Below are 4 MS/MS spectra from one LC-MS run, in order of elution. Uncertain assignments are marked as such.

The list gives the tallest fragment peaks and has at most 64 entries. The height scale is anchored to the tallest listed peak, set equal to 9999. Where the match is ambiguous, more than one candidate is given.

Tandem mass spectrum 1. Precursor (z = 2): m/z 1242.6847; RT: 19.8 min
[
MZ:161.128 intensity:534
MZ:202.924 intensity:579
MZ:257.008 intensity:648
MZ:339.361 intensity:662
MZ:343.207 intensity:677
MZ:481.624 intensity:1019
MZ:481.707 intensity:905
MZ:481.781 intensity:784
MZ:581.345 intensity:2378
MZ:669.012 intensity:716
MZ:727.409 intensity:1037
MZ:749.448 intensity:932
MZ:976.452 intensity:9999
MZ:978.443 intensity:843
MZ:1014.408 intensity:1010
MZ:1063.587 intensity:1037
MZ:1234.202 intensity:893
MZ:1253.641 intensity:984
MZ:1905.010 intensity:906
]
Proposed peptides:
1. KPAAAAAPAPAPAPAPAPAPAPPKEEK, low, 60%
2. another sequence or form, low, 40%
Observed mass: 2483.355 Da
Peaks accounted for:
[
MZ:161.128 intensity:534 id:?
MZ:202.924 intensity:579 id:?
MZ:257.008 intensity:648 id:?
MZ:339.361 intensity:662 id:?
MZ:343.207 intensity:677 id:?
MZ:481.624 intensity:1019 id:?
MZ:481.707 intensity:905 id:?
MZ:481.781 intensity:784 id:?
MZ:581.345 intensity:2378 id:b7
MZ:669.012 intensity:716 id:?
MZ:727.409 intensity:1037 id:y6
MZ:749.448 intensity:932 id:?
MZ:976.452 intensity:9999 id:?
MZ:978.443 intensity:843 id:?
MZ:1014.408 intensity:1010 id:?
MZ:1063.587 intensity:1037 id:y10
MZ:1234.202 intensity:893 id:?
MZ:1253.641 intensity:984 id:?
MZ:1905.010 intensity:906 id:?
]

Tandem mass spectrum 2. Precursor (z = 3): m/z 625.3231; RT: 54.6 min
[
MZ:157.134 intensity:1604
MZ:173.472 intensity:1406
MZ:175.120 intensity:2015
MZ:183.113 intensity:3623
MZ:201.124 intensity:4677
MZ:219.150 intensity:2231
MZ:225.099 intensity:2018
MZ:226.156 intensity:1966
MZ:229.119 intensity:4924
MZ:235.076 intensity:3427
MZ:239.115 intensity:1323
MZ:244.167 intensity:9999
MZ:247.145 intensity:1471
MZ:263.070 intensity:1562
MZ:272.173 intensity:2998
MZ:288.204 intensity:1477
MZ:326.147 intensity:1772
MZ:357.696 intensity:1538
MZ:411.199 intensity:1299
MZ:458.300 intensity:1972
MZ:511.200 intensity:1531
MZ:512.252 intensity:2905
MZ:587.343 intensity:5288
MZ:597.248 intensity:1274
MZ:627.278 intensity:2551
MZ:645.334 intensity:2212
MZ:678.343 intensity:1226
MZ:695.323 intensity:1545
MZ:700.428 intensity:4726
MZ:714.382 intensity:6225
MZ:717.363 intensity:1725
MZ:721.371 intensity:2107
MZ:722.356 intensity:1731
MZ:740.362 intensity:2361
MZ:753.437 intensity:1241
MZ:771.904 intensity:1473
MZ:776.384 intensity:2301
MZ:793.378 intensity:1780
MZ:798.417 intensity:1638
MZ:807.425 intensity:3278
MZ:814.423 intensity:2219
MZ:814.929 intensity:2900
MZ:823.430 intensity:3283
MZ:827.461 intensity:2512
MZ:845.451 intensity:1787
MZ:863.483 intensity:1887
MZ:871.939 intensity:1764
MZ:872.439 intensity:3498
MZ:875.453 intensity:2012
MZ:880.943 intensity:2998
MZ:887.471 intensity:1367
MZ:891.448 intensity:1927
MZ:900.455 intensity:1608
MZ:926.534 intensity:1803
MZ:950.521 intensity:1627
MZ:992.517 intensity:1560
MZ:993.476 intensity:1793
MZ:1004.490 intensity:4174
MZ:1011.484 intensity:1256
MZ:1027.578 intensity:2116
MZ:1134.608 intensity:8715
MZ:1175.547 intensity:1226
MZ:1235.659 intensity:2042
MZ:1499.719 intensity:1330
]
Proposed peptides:
1. LDSVSHTPSSYIETLPK, very high, 99%
Elemental formula: C83H132N20O29
Calculated monoisotopic mass: 1872.9469 Da
Matched intensity: 52%
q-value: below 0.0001
Observed mass: 1872.947 Da
Peaks accounted for:
[
MZ:157.134 intensity:1604 id:?
MZ:173.472 intensity:1406 id:?
MZ:175.120 intensity:2015 id:?
MZ:183.113 intensity:3623 id:?
MZ:201.124 intensity:4677 id:a2
MZ:219.150 intensity:2231 id:?
MZ:225.099 intensity:2018 id:SH internal
MZ:226.156 intensity:1966 id:y2-H2O
MZ:229.119 intensity:4924 id:b2
MZ:235.076 intensity:3427 id:?
MZ:239.115 intensity:1323 id:HT internal
MZ:244.167 intensity:9999 id:y2
MZ:247.145 intensity:1471 id:?
MZ:263.070 intensity:1562 id:?
MZ:272.173 intensity:2998 id:?
MZ:288.204 intensity:1477 id:?
MZ:326.147 intensity:1772 id:SHT internal
MZ:357.696 intensity:1538 id:?
MZ:411.199 intensity:1299 id:SVSH internal
MZ:458.300 intensity:1972 id:y4
MZ:511.200 intensity:1531 id:?
MZ:512.252 intensity:2905 id:?
MZ:587.343 intensity:5288 id:y5
MZ:597.248 intensity:1274 id:?
MZ:627.278 intensity:2551 id:?
MZ:645.334 intensity:2212 id:?
MZ:678.343 intensity:1226 id:y12-NH3++
MZ:695.323 intensity:1545 id:?
MZ:700.428 intensity:4726 id:y6
MZ:714.382 intensity:6225 id:?
MZ:717.363 intensity:1725 id:?
MZ:721.371 intensity:2107 id:y13-H2O++
MZ:722.356 intensity:1731 id:b7-H2O
MZ:740.362 intensity:2361 id:b7
MZ:753.437 intensity:1241 id:?
MZ:771.904 intensity:1473 id:?
MZ:776.384 intensity:2301 id:?
MZ:793.378 intensity:1780 id:?
MZ:798.417 intensity:1638 id:?
MZ:807.425 intensity:3278 id:?
MZ:814.423 intensity:2219 id:y15-H2O++
MZ:814.929 intensity:2900 id:y15-H2O++ iso1
MZ:823.430 intensity:3283 id:y15++
MZ:827.461 intensity:2512 id:?
MZ:845.451 intensity:1787 id:?
MZ:863.483 intensity:1887 id:y7
MZ:871.939 intensity:1764 id:y16-H2O++
MZ:872.439 intensity:3498 id:y16-H2O++ iso1
MZ:875.453 intensity:2012 id:?
MZ:880.943 intensity:2998 id:y16++
MZ:887.471 intensity:1367 id:?
MZ:891.448 intensity:1927 id:?
MZ:900.455 intensity:1608 id:?
MZ:926.534 intensity:1803 id:?
MZ:950.521 intensity:1627 id:y8
MZ:992.517 intensity:1560 id:?
MZ:993.476 intensity:1793 id:b10-H2O
MZ:1004.490 intensity:4174 id:?
MZ:1011.484 intensity:1256 id:b10
MZ:1027.578 intensity:2116 id:?
MZ:1134.608 intensity:8715 id:y10
MZ:1175.547 intensity:1226 id:?
MZ:1235.659 intensity:2042 id:y11
MZ:1499.719 intensity:1330 id:b14-H2O
]

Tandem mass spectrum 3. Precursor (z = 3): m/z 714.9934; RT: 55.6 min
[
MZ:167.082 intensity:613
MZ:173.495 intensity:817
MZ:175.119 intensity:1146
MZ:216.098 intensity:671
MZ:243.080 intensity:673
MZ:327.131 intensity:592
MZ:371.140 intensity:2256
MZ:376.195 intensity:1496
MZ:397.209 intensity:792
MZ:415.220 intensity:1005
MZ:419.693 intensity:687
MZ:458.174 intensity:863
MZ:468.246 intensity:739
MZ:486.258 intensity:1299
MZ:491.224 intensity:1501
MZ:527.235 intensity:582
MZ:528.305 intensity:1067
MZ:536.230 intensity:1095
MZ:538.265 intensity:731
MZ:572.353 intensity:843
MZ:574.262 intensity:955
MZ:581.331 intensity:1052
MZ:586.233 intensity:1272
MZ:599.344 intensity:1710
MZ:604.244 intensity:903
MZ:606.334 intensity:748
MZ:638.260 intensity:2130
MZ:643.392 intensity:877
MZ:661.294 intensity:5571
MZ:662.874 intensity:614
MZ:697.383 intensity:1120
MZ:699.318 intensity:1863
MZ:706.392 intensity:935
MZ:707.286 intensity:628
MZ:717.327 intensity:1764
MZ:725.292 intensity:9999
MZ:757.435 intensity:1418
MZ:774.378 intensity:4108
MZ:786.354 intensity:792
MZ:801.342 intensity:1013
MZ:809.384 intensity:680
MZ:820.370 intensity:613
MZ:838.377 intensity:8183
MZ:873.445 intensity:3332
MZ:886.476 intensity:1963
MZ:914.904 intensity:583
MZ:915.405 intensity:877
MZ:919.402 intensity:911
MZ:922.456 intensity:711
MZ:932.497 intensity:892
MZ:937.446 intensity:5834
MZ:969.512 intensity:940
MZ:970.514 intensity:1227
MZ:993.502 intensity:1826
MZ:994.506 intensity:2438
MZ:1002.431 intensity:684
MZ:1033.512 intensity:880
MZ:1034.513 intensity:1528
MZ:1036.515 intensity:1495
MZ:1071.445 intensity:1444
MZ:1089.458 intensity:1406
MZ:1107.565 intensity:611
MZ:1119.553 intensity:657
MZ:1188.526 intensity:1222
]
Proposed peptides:
1. EMQSQISDTSVVLSM[Oxidation]DNSR, very high, 99%
Elemental formula: C84H143N25O36S2
Calculated monoisotopic mass: 2141.9569 Da
Matched intensity: 62%
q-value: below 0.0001
Observed mass: 2141.958 Da
Peaks accounted for:
[
MZ:167.082 intensity:613 id:?
MZ:173.495 intensity:817 id:?
MZ:175.119 intensity:1146 id:y1
MZ:216.098 intensity:671 id:QS internal
MZ:243.080 intensity:673 id:b2-H2O
MZ:327.131 intensity:592 id:?
MZ:371.140 intensity:2256 id:b3-H2O
MZ:376.195 intensity:1496 id:y3
MZ:397.209 intensity:792 id:?
MZ:415.220 intensity:1005 id:?
MZ:419.693 intensity:687 id:y7++
MZ:458.174 intensity:863 id:b4-H2O
MZ:468.246 intensity:739 id:?
MZ:486.258 intensity:1299 id:?
MZ:491.224 intensity:1501 id:y4
MZ:527.235 intensity:582 id:?
MZ:528.305 intensity:1067 id:?
MZ:536.230 intensity:1095 id:?
MZ:538.265 intensity:731 id:?
MZ:572.353 intensity:843 id:?
MZ:574.262 intensity:955 id:y5-CH4SO
MZ:581.331 intensity:1052 id:?
MZ:586.233 intensity:1272 id:b5-H2O
MZ:599.344 intensity:1710 id:?
MZ:604.244 intensity:903 id:b5
MZ:606.334 intensity:748 id:?
MZ:638.260 intensity:2130 id:y5
MZ:643.392 intensity:877 id:?
MZ:661.294 intensity:5571 id:y6-CH4SO
MZ:662.874 intensity:614 id:?
MZ:697.383 intensity:1120 id:?
MZ:699.318 intensity:1863 id:b6-H2O
MZ:706.392 intensity:935 id:?
MZ:707.286 intensity:628 id:y6-H2O
MZ:717.327 intensity:1764 id:b6
MZ:725.292 intensity:9999 id:y6
MZ:757.435 intensity:1418 id:?
MZ:774.378 intensity:4108 id:y7-CH4SO
MZ:786.354 intensity:792 id:b7-H2O
MZ:801.342 intensity:1013 id:?
MZ:809.384 intensity:680 id:?
MZ:820.370 intensity:613 id:y7-H2O
MZ:838.377 intensity:8183 id:y7
MZ:873.445 intensity:3332 id:y8-CH4SO
MZ:886.476 intensity:1963 id:?
MZ:914.904 intensity:583 id:?
MZ:915.405 intensity:877 id:?
MZ:919.402 intensity:911 id:?
MZ:922.456 intensity:711 id:?
MZ:932.497 intensity:892 id:?
MZ:937.446 intensity:5834 id:y8
MZ:969.512 intensity:940 id:?
MZ:970.514 intensity:1227 id:?
MZ:993.502 intensity:1826 id:?
MZ:994.506 intensity:2438 id:?
MZ:1002.431 intensity:684 id:b9-H2O
MZ:1033.512 intensity:880 id:?
MZ:1034.513 intensity:1528 id:?
MZ:1036.515 intensity:1495 id:y9
MZ:1071.445 intensity:1444 id:?
MZ:1089.458 intensity:1406 id:b10-H2O
MZ:1107.565 intensity:611 id:?
MZ:1119.553 intensity:657 id:?
MZ:1188.526 intensity:1222 id:b11-H2O
]

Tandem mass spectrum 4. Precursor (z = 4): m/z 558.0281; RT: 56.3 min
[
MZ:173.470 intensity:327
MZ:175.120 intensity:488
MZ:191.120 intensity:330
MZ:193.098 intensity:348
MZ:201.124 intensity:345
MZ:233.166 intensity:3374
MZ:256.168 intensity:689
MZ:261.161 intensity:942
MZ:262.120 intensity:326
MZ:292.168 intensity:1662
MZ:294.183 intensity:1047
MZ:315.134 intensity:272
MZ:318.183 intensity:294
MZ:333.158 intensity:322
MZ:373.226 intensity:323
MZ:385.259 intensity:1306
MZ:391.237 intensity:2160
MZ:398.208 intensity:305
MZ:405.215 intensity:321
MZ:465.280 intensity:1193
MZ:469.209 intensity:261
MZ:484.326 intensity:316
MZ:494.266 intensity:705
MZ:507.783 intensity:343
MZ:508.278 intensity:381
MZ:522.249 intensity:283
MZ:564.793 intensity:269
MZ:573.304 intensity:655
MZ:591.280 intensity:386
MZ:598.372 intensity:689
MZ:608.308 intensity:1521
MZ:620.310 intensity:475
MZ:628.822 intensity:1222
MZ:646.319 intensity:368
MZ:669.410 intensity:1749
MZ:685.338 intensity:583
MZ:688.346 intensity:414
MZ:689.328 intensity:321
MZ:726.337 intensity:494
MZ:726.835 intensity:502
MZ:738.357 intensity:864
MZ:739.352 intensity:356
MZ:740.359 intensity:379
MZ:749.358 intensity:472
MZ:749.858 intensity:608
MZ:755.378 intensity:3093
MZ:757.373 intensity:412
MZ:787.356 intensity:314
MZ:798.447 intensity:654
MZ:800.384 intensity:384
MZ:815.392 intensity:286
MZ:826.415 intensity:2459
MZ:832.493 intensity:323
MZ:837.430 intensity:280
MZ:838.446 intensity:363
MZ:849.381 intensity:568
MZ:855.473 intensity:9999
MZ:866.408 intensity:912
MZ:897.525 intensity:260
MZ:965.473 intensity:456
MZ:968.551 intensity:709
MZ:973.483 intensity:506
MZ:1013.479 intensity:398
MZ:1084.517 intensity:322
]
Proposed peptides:
1. YKVPDGKPENQFAFNAEFK, very high, 99%
Elemental formula: C104H149N25O30
Calculated monoisotopic mass: 2228.0902 Da
Matched intensity: 34%
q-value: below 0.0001
Observed mass: 2228.083 Da
Peaks accounted for:
[
MZ:173.470 intensity:327 id:?
MZ:175.120 intensity:488 id:?
MZ:191.120 intensity:330 id:?
MZ:193.098 intensity:348 id:?
MZ:201.124 intensity:345 id:?
MZ:233.166 intensity:3374 id:?
MZ:256.168 intensity:689 id:?
MZ:261.161 intensity:942 id:?
MZ:262.120 intensity:326 id:?
MZ:292.168 intensity:1662 id:b2
MZ:294.183 intensity:1047 id:y2
MZ:315.134 intensity:272 id:NAE internal
MZ:318.183 intensity:294 id:?
MZ:333.158 intensity:322 id:AFN internal
MZ:373.226 intensity:323 id:b3-H2O
MZ:385.259 intensity:1306 id:?
MZ:391.237 intensity:2160 id:b3
MZ:398.208 intensity:305 id:PDGK internal
MZ:405.215 intensity:321 id:y3-H2O
MZ:465.280 intensity:1193 id:?
MZ:469.209 intensity:261 id:PENQ internal
MZ:484.326 intensity:316 id:?
MZ:494.266 intensity:705 id:y4
MZ:507.783 intensity:343 id:?
MZ:508.278 intensity:381 id:?
MZ:522.249 intensity:283 id:?
MZ:564.793 intensity:269 id:b10++
MZ:573.304 intensity:655 id:?
MZ:591.280 intensity:386 id:y5-NH3
MZ:598.372 intensity:689 id:?
MZ:608.308 intensity:1521 id:y5
MZ:620.310 intensity:475 id:b11-NH3++
MZ:628.822 intensity:1222 id:b11++
MZ:646.319 intensity:368 id:?
MZ:669.410 intensity:1749 id:?
MZ:685.338 intensity:583 id:?
MZ:688.346 intensity:414 id:?
MZ:689.328 intensity:321 id:?
MZ:726.337 intensity:494 id:?
MZ:726.835 intensity:502 id:?
MZ:738.357 intensity:864 id:y6-NH3
MZ:739.352 intensity:356 id:?
MZ:740.359 intensity:379 id:?
MZ:749.358 intensity:472 id:?
MZ:749.858 intensity:608 id:?
MZ:755.378 intensity:3093 id:y6
MZ:757.373 intensity:412 id:?
MZ:787.356 intensity:314 id:?
MZ:798.447 intensity:654 id:?
MZ:800.384 intensity:384 id:?
MZ:815.392 intensity:286 id:?
MZ:826.415 intensity:2459 id:y7
MZ:832.493 intensity:323 id:?
MZ:837.430 intensity:280 id:?
MZ:838.446 intensity:363 id:?
MZ:849.381 intensity:568 id:?
MZ:855.473 intensity:9999 id:?
MZ:866.408 intensity:912 id:?
MZ:897.525 intensity:260 id:?
MZ:965.473 intensity:456 id:?
MZ:968.551 intensity:709 id:?
MZ:973.483 intensity:506 id:y8
MZ:1013.479 intensity:398 id:?
MZ:1084.517 intensity:322 id:y9-NH3
]

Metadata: Sample organism: Sus scrofa. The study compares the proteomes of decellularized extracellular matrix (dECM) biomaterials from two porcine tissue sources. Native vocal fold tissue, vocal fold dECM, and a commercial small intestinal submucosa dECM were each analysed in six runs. Sample details: material: vocal fold; treatment: decellularized. Protease: trypsin. Data acquired on Orbitrap Fusion.